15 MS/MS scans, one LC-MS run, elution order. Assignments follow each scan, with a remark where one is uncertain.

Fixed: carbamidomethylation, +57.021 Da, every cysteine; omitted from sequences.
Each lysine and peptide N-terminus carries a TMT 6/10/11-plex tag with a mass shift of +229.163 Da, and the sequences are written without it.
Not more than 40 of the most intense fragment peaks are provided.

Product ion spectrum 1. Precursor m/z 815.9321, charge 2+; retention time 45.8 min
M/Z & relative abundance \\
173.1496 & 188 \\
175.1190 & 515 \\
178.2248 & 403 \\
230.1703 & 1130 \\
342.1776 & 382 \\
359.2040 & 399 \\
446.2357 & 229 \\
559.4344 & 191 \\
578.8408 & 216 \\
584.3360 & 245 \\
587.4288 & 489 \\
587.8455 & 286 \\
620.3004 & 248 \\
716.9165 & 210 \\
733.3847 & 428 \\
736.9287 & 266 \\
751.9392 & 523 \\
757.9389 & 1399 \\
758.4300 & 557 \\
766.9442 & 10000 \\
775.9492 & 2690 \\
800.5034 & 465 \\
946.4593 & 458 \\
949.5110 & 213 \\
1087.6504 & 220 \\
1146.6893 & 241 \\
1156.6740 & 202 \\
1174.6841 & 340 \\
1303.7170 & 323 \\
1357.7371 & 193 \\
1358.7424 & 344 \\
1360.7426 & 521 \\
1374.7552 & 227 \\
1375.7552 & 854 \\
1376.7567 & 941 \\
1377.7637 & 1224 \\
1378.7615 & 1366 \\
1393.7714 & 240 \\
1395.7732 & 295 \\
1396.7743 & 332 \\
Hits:
1. KSGS[Phospho]ISSSPSR (likely)
2. KS[Phospho]GSISSSPSR (long shot)
Measured neutral mass: 1629.850 Da
Fragment matches (first sequence): 766.9442 (parent-H3PO4++); 230.1703 (cleaved tag); 175.1190 (y1); 587.4288 (b1); 800.5034 (b4-H3PO4); 946.4593 (y10-H3PO4); 733.3847 (y7); 359.2040 (y3); 342.1776 (y3-NH3); 1174.6841 (b8-H3PO4); 587.8455 (b8-H3PO4++); 620.3004 (y6); 446.2357 (y4); 1087.6504 (b7-H3PO4); 559.4344 (a1)

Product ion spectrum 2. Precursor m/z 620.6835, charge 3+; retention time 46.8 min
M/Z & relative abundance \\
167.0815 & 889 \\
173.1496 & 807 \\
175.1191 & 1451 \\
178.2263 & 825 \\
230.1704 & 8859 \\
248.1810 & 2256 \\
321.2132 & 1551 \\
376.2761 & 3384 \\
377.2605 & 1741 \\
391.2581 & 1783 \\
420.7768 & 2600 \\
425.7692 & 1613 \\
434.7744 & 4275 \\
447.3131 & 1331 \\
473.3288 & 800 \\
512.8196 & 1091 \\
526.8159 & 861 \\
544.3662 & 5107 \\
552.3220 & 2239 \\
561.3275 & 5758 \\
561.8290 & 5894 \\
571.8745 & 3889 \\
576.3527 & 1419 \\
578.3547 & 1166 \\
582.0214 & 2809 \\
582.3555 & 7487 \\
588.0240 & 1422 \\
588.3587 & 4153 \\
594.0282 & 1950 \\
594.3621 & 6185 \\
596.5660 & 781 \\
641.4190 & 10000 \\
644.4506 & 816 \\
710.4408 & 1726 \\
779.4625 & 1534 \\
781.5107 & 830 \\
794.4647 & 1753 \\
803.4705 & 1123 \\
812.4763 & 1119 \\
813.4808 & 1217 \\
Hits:
1. GKHSPSS[Phospho]PPAK (very likely)
Calculated mass: 1859.0275 Da | Intensity explained: 59% | Measured neutral mass: 1859.029 Da
Fragment matches: 641.4190 (y4); 230.1704 (cleaved tag); 582.3555 (internal-KHS); 561.8290 (b7-H3PO4++ M+1); 561.3275 (b7-H3PO4++); 544.3662 (y3); 434.7744 (b4++); 376.2761 (y1); 391.2581 (b3++); 710.4408 (y5-H3PO4); 425.7692 (b4-H2O++); 321.2132 (y4++); 588.0240 (parent-H3PO4+++); 447.3131 (y2); 526.8159 (b6++); 781.5107 (b3); 644.4506 (b2)

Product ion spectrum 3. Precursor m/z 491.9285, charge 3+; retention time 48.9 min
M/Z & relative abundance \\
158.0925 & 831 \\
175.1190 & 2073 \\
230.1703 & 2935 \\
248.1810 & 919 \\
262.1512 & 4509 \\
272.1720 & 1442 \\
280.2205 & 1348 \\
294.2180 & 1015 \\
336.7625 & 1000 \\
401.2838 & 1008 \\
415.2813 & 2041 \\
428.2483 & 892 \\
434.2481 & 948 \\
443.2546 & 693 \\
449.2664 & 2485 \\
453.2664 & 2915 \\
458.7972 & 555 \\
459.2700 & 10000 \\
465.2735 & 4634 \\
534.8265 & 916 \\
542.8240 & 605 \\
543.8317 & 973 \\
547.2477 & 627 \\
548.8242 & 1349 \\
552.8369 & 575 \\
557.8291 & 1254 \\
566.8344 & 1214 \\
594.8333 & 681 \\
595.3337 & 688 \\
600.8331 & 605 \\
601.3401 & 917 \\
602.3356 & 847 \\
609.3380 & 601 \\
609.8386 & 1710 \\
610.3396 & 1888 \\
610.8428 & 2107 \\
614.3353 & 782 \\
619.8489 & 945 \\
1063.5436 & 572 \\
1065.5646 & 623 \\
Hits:
1. KLESS[Phospho]ESR (likely)
2. KLESSES[Phospho]R (long shot)
3. KLES[Phospho]SESR (long shot)
Measured neutral mass: 1472.764 Da
Fragment matches (first sequence): 459.2700 (parent-H3PO4+++); 262.1512 (y2); 230.1703 (cleaved tag); 175.1190 (y1); 415.2813 (b3++); 557.8291 (b6-H3PO4++); 294.2180 (b1++); 601.3401 (b7-H3PO4++); 158.0925 (y1-NH3); 547.2477 (y5-H3PO4); 458.7972 (b4++)

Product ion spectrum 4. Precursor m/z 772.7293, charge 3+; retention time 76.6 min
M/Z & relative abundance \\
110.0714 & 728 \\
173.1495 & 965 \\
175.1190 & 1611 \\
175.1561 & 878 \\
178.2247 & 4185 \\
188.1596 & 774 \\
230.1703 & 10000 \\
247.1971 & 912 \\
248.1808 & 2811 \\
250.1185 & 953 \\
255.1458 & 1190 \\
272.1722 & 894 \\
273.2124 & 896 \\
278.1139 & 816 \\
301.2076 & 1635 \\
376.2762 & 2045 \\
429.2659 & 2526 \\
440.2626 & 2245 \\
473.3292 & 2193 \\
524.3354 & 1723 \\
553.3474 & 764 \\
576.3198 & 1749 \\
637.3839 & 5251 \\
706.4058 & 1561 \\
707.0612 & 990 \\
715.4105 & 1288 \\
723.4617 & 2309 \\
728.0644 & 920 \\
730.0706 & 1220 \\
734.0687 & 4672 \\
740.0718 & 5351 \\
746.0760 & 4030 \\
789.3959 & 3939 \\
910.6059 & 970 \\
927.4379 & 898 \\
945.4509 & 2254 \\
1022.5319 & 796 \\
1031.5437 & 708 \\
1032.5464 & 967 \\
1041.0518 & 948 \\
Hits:
1. AQSGTDSS[Phospho]PEHKIPAPR (likely)
2. AQSGTDS[Phospho]SPEHKIPAPR (long shot)
Measured neutral mass: 2315.166 Da
Fragment matches (first sequence): 230.1703 (cleaved tag); 740.0718 (parent-H3PO4+++); 637.3839 (y9++); 789.3959 (b6); 429.2659 (b2); 945.4509 (b8-H3PO4); 440.2626 (y4); 524.3354 (y7++); 301.2076 (b1); 175.1190 (y1); 715.4105 (y11-H3PO4++); 255.1458 (y2-NH3); 910.6059 (y6); 273.2124 (a1); 272.1722 (y2); 553.3474 (y5); 110.0714 (H immonium)

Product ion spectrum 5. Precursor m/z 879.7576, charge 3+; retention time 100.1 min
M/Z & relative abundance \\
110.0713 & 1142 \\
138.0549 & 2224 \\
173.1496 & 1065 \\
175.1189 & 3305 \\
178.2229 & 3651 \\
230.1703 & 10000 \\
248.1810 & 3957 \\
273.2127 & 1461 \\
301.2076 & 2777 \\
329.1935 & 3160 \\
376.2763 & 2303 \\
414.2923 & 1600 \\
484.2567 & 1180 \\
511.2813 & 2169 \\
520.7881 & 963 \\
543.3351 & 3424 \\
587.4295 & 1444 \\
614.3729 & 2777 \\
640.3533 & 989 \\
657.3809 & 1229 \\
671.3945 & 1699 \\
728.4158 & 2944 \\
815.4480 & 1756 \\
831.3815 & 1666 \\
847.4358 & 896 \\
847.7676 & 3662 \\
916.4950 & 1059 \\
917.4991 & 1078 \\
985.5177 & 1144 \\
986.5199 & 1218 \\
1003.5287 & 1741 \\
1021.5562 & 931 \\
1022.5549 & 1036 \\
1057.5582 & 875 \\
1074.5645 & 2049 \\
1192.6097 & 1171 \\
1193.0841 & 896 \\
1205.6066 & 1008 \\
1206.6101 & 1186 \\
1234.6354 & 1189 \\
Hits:
1. ALEAGGSTSAMTPDSPPT[Phospho]PTQRR (likely)
2. ALEAGGSTSAMTPDS[Phospho]PPTPTQRR (long shot)
Measured neutral mass: 2636.251 Da
Fragment matches (first sequence): 230.1703 (cleaved tag); 543.3351 (b3); 175.1189 (y1); 329.1935 (y5++); 728.4158 (b6); 301.2076 (b1); 614.3729 (b4); 511.2813 (y9-H3PO4++); 1074.5645 (b10); 815.4480 (b7); 1003.5287 (b9); 671.3945 (b5); 414.2923 (b2); 273.2127 (a1); 657.3809 (y5); 986.5199 (b9-H2O M+1); 1206.6101 (b11 M+1); 985.5177 (b9-H2O); 917.4991 (b8 M+1); 916.4950 (b8); 1022.5549 (y9-H3PO4 M+1); 1205.6066 (b11); 640.3533 (y5-NH3); 1021.5562 (y9-H3PO4)

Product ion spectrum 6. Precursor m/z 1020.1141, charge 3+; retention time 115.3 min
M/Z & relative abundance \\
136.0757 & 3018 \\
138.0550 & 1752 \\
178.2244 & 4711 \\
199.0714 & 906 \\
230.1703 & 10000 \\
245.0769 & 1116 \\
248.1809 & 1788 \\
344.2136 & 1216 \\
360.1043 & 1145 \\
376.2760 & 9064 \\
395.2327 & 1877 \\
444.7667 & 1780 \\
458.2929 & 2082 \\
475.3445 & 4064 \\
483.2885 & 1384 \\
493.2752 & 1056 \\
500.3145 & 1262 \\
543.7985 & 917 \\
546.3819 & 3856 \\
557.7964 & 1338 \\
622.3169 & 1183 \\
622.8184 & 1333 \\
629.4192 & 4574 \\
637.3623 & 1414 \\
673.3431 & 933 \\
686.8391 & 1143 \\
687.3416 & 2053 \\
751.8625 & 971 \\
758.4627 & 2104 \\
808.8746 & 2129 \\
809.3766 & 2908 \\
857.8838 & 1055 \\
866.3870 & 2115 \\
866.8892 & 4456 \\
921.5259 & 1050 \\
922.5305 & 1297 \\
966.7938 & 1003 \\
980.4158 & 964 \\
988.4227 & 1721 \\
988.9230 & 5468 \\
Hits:
1. NRPGYVS[Phospho]EEEEDDEDYEM[Oxidation]AVK (near certain)
Calculated mass: 3057.3204 Da | Intensity explained: 61% | Measured neutral mass: 3057.320 Da
Fragment matches: 230.1703 (cleaved tag); 376.2760 (y1); 629.4192 (y4-CH4SO); 475.3445 (y2); 546.3819 (y3); 136.0757 (Y immonium); 809.3766 (b12-H3PO4++ M+1); 808.8746 (b12-H3PO4++); 866.3870 (b13-H3PO4++); 758.4627 (y5-CH4SO); 637.3623 (b4-NH3); 483.2885 (b2-NH3); 557.7964 (b8-H3PO4++); 622.8184 (b9-H3PO4++ M+1); 500.3145 (b2); 344.2136 (b1); 622.3169 (b9-H3PO4++); 360.1043 (internal-EDD); 686.8391 (b10-H3PO4++); 493.2752 (b7-H3PO4++); 921.5259 (y6-CH4SO)

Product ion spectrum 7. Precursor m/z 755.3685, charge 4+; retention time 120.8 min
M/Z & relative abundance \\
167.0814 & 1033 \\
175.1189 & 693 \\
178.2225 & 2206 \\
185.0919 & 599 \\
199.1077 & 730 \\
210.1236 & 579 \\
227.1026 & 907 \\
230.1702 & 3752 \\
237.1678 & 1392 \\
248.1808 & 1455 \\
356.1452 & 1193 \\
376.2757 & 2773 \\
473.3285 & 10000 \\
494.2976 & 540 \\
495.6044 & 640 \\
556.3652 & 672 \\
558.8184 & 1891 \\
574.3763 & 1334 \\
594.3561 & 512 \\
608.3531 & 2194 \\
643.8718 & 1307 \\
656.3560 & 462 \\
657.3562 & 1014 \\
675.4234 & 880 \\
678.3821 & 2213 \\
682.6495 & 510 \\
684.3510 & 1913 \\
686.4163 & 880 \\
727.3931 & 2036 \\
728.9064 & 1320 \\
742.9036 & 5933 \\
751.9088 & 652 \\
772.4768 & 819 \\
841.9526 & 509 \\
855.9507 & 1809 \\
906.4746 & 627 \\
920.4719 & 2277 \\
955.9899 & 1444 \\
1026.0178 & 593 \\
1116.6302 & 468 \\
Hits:
1. SSPKEEVAS[Phospho]EPEEAAS[Phospho]PTTPK (near certain)
Calculated mass: 3017.4492 Da | Intensity explained: 74% | Measured neutral mass: 3017.445 Da
Fragment matches: 473.3285 (y2); 742.9036 (b10-H3PO4++); 230.1702 (cleaved tag); 376.2757 (y1); 920.4719 (b13-H3PO4++); 678.3821 (b9-H3PO4++); 608.3531 (b7++); 558.8184 (b6++); 855.9507 (b12-H3PO4++); 955.9899 (b14-H3PO4++); 237.1678 (y2++); 574.3763 (y3); 643.8718 (b8++); 356.1452 (internal-EPE); 167.0814 (internal-SP-H2O); 227.1026 (internal-EP); 675.4234 (y4); 772.4768 (y5); 199.1077 (internal-PT); 556.3652 (y3-H2O); 185.0919 (internal-SP); 494.2976 (b5++); 1116.6302 (b6)

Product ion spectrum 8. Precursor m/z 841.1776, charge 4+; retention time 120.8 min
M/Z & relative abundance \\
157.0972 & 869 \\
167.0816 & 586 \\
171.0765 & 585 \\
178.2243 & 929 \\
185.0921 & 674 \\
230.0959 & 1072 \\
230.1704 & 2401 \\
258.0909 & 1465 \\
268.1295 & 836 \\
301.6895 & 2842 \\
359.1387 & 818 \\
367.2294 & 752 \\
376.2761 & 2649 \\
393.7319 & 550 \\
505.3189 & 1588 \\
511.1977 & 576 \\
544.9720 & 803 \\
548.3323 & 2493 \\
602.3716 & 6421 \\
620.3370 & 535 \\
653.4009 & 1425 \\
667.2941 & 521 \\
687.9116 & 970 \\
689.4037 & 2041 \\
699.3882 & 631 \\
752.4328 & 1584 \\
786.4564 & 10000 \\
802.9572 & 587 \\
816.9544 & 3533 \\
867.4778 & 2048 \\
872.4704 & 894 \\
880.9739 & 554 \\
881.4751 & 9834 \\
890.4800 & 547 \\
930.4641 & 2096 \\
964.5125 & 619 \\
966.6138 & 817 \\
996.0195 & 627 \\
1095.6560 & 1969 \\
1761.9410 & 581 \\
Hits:
1. HIKEEPLS[Phospho]EEEPCTSTAVPSPEK (near certain)
Calculated mass: 3360.6769 Da | Intensity explained: 84% | Measured neutral mass: 3360.681 Da
Fragment matches: 786.4564 (y5); 881.4751 (b11-H3PO4++); 602.3716 (y3); 816.9544 (b10-H3PO4++); 301.6895 (y3++); 376.2761 (y1); 548.3323 (b5++); 230.1704 (cleaved tag); 930.4641 (b11++); 689.4037 (y4); 1095.6560 (b5); 505.3189 (y2); 752.4328 (b9-H3PO4++); 258.0909 (internal-PC); 653.4009 (b7++); 230.0959 (internal-PC-CO); 687.9116 (b8-H3PO4++); 157.0972 (internal-PS-CO); 359.1387 (internal-PCT); 966.6138 (b4); 367.2294 (b1); 185.0921 (internal-PS); 167.0816 (internal-PS-H2O); 1761.9410 (b11-H3PO4); 393.7319 (y5++)

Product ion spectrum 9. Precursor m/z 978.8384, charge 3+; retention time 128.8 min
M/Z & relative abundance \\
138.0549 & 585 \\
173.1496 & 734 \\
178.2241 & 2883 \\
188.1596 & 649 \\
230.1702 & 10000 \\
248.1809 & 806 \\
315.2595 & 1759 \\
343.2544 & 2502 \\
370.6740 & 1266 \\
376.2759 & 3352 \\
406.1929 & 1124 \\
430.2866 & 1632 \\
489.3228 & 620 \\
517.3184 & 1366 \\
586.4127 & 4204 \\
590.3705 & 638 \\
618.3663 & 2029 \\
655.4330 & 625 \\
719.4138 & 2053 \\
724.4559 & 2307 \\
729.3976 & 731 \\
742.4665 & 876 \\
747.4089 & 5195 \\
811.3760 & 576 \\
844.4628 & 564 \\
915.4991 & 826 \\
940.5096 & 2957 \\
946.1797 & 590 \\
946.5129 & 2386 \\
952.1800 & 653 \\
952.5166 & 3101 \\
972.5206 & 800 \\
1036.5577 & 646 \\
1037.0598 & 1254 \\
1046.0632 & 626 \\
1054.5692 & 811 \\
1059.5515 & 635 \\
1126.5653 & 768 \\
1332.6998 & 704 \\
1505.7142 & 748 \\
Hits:
1. LSSTEPAGSTESEMTKSS[Phospho]PLK (very likely)
Calculated mass: 2933.4913 Da | Intensity explained: 63% | Measured neutral mass: 2933.493 Da
Fragment matches: 230.1702 (cleaved tag); 747.4089 (b5); 586.4127 (y3); 376.2759 (y1); 343.2544 (b1); 719.4138 (a5); 618.3663 (b4); 315.2595 (a1); 430.2866 (b2); 517.3184 (b3); 742.4665 (y5-H3PO4); 915.4991 (b7); 972.5206 (b8); 1505.7142 (b13); 729.3976 (b5-H2O); 590.3705 (a4); 1059.5515 (b9); 655.4330 (y4-H3PO4); 489.3228 (a3); 946.1797 (parent-H3PO4+++); 844.4628 (b6)

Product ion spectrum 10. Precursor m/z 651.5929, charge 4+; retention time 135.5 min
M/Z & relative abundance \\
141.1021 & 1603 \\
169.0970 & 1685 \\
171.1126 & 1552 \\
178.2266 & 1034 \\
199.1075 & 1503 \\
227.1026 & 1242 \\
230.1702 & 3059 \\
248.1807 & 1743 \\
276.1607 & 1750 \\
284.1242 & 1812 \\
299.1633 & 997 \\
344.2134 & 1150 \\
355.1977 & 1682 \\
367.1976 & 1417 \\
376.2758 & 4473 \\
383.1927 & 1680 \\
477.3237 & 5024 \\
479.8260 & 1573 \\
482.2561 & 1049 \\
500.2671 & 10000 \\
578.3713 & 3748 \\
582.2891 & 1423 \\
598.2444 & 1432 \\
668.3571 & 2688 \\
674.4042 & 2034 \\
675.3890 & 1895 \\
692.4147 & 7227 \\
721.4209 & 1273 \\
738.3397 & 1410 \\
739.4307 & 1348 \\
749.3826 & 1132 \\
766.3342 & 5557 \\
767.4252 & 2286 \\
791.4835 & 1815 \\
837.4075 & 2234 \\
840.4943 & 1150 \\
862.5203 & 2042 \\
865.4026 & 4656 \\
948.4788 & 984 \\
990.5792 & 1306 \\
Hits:
1. NSS[Phospho]PAVPAPTPEGVQAVNTTK (toss-up)
2. NS[Phospho]SPAVPAPTPEGVQAVNTTK (toss-up)
Measured neutral mass: 2602.342 Da
Fragment matches (first sequence): 500.2671 (b3-H3PO4); 692.4147 (y4); 766.3342 (b5); 477.3237 (y2); 865.4026 (b6); 376.2758 (y1); 578.3713 (y3); 230.1702 (cleaved tag); 668.3571 (b5-H3PO4); 767.4252 (b6-H3PO4); 837.4075 (a6); 862.5203 (y6); 674.4042 (y4-H2O); 675.3890 (y4-NH3); 791.4835 (y5); 284.1242 (internal-PEG); 169.0970 (internal-PA); 383.1927 (internal-PEGV); 141.1021 (internal-PA-CO); 171.1126 (internal-AV); 199.1075 (internal-PT); 598.2444 (b3); 582.2891 (internal-PEGVQA); 367.1976 (internal-PAPT); 738.3397 (a5); 990.5792 (y7); 227.1026 (internal-PE); 344.2134 (b1)

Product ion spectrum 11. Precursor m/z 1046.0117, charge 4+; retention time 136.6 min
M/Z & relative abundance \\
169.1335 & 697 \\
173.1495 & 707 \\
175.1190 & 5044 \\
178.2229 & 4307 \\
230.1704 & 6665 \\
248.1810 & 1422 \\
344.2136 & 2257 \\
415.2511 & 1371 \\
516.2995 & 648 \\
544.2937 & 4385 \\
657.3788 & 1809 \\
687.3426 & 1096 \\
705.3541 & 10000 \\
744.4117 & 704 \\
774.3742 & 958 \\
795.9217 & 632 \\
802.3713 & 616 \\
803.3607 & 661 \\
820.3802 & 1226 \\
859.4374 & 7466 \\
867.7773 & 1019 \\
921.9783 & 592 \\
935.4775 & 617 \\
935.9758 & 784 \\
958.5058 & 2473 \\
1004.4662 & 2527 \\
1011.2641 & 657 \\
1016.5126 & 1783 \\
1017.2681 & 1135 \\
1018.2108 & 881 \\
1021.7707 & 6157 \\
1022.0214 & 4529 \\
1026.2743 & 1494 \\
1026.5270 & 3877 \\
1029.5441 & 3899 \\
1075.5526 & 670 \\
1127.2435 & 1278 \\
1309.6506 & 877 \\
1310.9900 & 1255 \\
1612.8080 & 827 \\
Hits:
1. NAEISDVAPVEETRELS[Phospho]PEQSTAGKPSDGSSALDR (very likely)
Calculated mass: 4180.0215 Da | Intensity explained: 68% | Measured neutral mass: 4180.018 Da
Fragment matches: 705.3541 (y7); 859.4374 (b6); 230.1704 (cleaved tag); 175.1190 (y1); 544.2937 (b3); 1029.5441 (b8); 1026.5270 (b17-H3PO4++); 1004.4662 (y10); 958.5058 (b7); 344.2136 (b1); 657.3788 (b4); 1016.5126 (y18++); 415.2511 (b2); 820.3802 (y8); 687.3426 (y7-H2O); 1612.8080 (y29-H3PO4++); 935.9758 (b15++ M+1); 744.4117 (b5); 803.3607 (y8-NH3); 516.2995 (a3); 795.9217 (y14++); 935.4775 (b15++); 802.3713 (y8-H2O)

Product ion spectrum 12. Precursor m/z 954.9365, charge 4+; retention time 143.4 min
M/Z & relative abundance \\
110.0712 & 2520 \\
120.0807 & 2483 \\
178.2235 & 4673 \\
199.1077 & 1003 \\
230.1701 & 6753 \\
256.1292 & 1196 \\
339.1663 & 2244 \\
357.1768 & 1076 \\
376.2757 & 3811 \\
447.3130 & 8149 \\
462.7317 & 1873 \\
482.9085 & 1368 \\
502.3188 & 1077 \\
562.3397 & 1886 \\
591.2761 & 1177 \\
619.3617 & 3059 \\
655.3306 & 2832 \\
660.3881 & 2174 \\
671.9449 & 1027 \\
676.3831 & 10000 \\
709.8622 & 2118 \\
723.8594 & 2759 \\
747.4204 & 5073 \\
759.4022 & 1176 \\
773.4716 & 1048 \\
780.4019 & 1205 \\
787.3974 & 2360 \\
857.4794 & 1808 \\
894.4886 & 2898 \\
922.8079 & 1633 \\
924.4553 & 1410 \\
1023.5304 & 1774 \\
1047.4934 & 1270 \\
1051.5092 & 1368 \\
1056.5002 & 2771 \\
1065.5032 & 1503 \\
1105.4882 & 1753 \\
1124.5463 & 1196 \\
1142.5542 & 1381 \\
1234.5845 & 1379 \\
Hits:
1. HRSNSFS[Phospho]DEREFSAPST[Phospho]PTGTLEFAGGDAK (long shot)
2. HRSNS[Phospho]FSDEREFSAPST[Phospho]PTGTLEFAGGDAK (long shot)
3. HRS[Phospho]NSFSDEREFSAPST[Phospho]PTGTLEFAGGDAK (long shot)
4. HRSNSFS[Phospho]DEREFS[Phospho]APSTPTGTLEFAGGDAK (long shot)
Measured neutral mass: 3815.717 Da
Fragment matches (first sequence): 676.3831 (y5); 447.3130 (y2); 230.1701 (cleaved tag); 747.4204 (y6); 376.2757 (y1); 619.3617 (y4); 894.4886 (y7); 110.0712 (H immonium); 120.0807 (F immonium); 562.3397 (y3); 1023.5304 (y8); 1142.5542 (b8-H3PO4); 256.1292 (internal-SAP); 357.1768 (internal-PTGT); 199.1077 (internal-PT)

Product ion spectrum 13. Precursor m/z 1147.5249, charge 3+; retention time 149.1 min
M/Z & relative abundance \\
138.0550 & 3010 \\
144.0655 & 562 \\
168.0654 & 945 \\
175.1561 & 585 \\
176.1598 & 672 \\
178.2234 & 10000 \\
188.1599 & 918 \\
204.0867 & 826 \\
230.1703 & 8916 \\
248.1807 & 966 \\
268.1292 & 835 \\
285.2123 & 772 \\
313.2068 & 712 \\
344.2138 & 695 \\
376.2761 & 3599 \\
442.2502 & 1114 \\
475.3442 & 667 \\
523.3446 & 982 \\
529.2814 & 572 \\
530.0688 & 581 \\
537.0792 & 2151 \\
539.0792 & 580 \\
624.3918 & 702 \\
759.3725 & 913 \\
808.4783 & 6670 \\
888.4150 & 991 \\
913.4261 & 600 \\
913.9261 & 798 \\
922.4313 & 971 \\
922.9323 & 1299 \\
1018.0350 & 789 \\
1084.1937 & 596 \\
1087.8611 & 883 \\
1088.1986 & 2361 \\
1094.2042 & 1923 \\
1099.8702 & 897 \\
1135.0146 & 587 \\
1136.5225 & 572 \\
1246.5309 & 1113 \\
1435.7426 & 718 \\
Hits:
1. M[Oxidation]ES[Phospho]TEENEDRLATSSPEQSWPSTFK (long shot)
2. M[Oxidation]ESTEENEDRLATSS[Phospho]PEQSWPSTFK (long shot)
3. M[Oxidation]EST[Phospho]EENEDRLATSSPEQSWPSTFK (long shot)
Measured neutral mass: 3439.553 Da
Fragment matches (first sequence): 230.1703 (cleaved tag); 808.4783 (y5); 376.2761 (y1); 442.2502 (b2-CH4SO); 523.3446 (y2); 1435.7426 (y10); 624.3918 (y3)

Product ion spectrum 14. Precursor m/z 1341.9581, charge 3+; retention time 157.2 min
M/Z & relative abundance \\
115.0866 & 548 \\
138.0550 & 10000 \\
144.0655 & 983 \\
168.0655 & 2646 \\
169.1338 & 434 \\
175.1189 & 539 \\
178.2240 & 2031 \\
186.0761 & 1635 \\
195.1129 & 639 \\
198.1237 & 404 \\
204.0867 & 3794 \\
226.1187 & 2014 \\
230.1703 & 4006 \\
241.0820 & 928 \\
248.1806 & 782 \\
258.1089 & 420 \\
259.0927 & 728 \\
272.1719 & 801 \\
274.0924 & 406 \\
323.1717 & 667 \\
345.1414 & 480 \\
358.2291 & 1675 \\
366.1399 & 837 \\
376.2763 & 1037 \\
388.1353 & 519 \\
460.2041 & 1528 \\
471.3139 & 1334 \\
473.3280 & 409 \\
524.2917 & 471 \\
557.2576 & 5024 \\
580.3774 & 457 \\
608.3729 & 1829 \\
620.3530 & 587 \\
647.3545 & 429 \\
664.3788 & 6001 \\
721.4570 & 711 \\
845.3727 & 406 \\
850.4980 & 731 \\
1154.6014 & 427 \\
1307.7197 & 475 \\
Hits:
1. QLHIEGASLELSDDDTESKTS[Phospho]DVNDTQPPQSE (long shot)
2. QLHIEGASLELS[Phospho]DDDTESKTSDVNDTQPPQSE (long shot)
3. QLHIEGASLELSDDDTES[Phospho]KTSDVNDTQPPQSE (long shot)
4. QLHIEGASLELSDDDTESKTSDVNDT[Phospho]QPPQSE (long shot)
Measured neutral mass: 4022.852 Da
Fragment matches (first sequence): 557.2576 (y5); 230.1703 (cleaved tag); 608.3729 (b3); 358.2291 (b1); 460.2041 (y4); 471.3139 (b2); 850.4980 (b5); 721.4570 (b4); 323.1717 (internal-QPP); 345.1414 (y3-H2O); 1307.7197 (b10); 524.2917 (b8-H2O++); 580.3774 (a3); 258.1089 (internal-EGA)

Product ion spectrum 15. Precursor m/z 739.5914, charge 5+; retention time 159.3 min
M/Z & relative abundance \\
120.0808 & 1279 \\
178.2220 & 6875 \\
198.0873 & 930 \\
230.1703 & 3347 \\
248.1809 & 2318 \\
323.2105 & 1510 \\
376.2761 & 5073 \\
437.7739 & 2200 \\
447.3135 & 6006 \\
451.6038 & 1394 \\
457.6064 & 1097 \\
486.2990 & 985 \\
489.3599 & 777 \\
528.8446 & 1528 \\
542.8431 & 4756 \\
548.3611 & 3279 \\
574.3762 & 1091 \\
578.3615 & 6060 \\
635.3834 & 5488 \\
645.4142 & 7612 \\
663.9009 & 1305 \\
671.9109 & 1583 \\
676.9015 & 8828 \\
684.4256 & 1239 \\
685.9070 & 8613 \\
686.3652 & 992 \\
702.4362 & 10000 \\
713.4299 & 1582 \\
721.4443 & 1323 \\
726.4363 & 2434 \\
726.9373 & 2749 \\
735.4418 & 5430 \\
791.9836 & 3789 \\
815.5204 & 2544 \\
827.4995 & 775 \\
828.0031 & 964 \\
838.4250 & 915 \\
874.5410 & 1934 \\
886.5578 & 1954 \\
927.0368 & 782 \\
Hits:
1. KSAEPLANTVLAS[Phospho]ETEEEGNAQALGPTAK (toss-up)
2. KSAEPLANTVLASET[Phospho]EEEGNAQALGPTAK (toss-up)
Measured neutral mass: 3692.921 Da
Fragment matches (first sequence): 702.4362 (y5); 676.9015 (b9-H2O++); 685.9070 (b9++); 645.4142 (y4); 578.3615 (b7++); 447.3135 (y2); 635.3834 (b8++); 735.4418 (b10++); 376.2761 (y1); 542.8431 (b6++); 791.9836 (b11++); 230.1703 (cleaved tag); 548.3611 (y3); 726.9373 (b10-H2O++ M+1); 815.5204 (y6); 726.4363 (b10-H2O++); 437.7739 (b4++); 886.5578 (y7); 874.5410 (b4); 323.2105 (y4++); 684.4256 (y5-H2O); 486.2990 (b5++); 828.0031 (b12++ M+1); 827.4995 (b12++)

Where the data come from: Species sampled: Mus musculus. Phosphoproteomic comparison of IRE1 knockout mouse embryonic fibroblasts with knockout cells re-expressing HA-tagged IRE1, grown in 25 mM glucose medium. Biological replicates of both genotypes were TMT-labelled, pooled and analysed in a single multiplexed run after phosphopeptide enrichment. Lysis, trypsin digestion, TMT labelling, pooling, Fe-NTA phosphopeptide enrichment; nanoLC C18 180 min gradient on Orbitrap Fusion Lumos, DDA with HCD MS2 in Orbitrap. Experimental condition: strain: mouse embryonic fibroblasts; material: cells; medium: 25 mM glucose medium; extract: Fe-NTA phosphopeptide enrichment; mixed genotypes: IRE1 knockout and IRE1 knockout with IRE1-HA re-expression. Digest: trypsin. Precursors were fragmented using HCD; instrument: Orbitrap Fusion Lumos.